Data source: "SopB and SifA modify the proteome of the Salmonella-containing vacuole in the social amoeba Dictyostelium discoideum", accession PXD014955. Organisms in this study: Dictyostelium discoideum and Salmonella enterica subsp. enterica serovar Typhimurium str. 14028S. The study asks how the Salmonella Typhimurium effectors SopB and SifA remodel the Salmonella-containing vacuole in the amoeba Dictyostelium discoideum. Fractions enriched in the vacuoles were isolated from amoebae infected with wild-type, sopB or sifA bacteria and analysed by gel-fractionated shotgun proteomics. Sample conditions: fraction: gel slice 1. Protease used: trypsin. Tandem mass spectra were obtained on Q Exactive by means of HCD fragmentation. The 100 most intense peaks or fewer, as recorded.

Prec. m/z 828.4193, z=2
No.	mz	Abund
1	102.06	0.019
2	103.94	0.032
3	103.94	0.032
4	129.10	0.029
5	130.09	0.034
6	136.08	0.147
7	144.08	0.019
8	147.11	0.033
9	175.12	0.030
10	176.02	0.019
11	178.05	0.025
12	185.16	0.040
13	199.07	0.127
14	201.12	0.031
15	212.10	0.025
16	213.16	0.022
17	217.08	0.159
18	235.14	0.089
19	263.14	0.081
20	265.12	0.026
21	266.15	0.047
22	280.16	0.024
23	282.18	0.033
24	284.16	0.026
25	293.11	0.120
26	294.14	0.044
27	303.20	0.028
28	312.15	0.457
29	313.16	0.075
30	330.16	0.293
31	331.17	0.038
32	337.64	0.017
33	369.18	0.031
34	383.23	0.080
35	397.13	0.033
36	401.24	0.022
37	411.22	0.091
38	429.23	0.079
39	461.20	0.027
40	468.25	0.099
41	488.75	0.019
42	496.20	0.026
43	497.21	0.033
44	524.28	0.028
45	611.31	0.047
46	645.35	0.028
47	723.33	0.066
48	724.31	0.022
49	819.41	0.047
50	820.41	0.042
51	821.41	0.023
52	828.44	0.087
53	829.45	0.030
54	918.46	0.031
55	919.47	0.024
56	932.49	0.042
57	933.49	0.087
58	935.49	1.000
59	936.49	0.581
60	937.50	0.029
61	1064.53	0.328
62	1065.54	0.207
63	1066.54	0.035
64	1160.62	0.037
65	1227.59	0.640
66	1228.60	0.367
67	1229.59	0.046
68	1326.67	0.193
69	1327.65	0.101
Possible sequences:
- ESIVYEPNLSTTFR: 99%
Theoretical neutral mass: 1654.8203 Da; Mass error: +2.3 ppm; Cleavages seen: 8 of 13; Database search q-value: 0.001; Source protein: Trafficking protein particle complex subunit 8 (DDB_G0292682, Q54CV2); Protein's organism: Dictyostelium discoideum; Stretches of unproven order: E1-S2, P7-L9, T11-F13
Fragment matches:
mz,ion
102.06,a1
136.08,imm Y
175.12,y1
185.16,internal IV-CO
199.07,b2-H2O
201.12,internal SI
212.10,internal PN
213.16,internal IV
217.08,b2
235.14,internal VY-CO
263.14,internal VY
265.12,internal YE-CO
293.11,internal YE
312.15,b3-H2O
313.16,b3-H2O 13C
330.16,b3
331.17,b3 13C
401.24,a4
411.22,b4-H2O
429.23,b4
468.25,y8²⁺
524.28,y4
611.31,y5
819.41,precursor-H2O²⁺
918.46,y8-NH3
919.47,y8-NH3 13C
935.49,y8
936.49,y8 13C
937.50,y8 13C2
1064.53,y9
1065.54,y9 13C
1066.54,y9 13C2
1227.59,y10
1228.60,y10 13C
1326.67,y11